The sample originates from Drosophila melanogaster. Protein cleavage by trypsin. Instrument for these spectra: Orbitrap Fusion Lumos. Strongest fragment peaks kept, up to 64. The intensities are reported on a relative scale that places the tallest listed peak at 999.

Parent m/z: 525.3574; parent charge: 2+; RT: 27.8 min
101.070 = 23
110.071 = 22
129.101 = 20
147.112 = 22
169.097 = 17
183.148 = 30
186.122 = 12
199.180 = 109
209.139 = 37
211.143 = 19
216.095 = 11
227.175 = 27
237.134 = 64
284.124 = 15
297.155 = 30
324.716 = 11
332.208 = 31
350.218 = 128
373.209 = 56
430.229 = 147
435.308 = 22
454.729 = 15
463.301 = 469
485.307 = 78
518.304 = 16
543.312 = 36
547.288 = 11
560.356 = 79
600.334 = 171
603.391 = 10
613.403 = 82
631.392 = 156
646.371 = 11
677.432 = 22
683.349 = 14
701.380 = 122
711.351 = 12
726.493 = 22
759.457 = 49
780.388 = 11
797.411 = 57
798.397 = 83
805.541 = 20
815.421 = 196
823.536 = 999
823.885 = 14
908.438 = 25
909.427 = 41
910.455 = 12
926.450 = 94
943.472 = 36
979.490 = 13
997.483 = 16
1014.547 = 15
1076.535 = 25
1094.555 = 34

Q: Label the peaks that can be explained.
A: 147.112 (y1 +K) | 485.307 (y4 +PIQ) | 613.403 (y5 +K) | 726.493 (y6 +I) | 823.536 (y7 +P) | 227.175 (b2 +LI) | 129.101 (y1-H2O) | 199.180 (a2) | 677.432 (internal PIKPIQ) | 101.070 (immonium Q)

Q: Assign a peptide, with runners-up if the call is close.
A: LIPIKPIQK
Match confidence: highly likely, 95%

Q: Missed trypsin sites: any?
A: No missed sites.

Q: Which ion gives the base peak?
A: You are looking at y7 at m/z 823.536, which corresponds to the last 7 residues (PIKPIQK), charge 1+.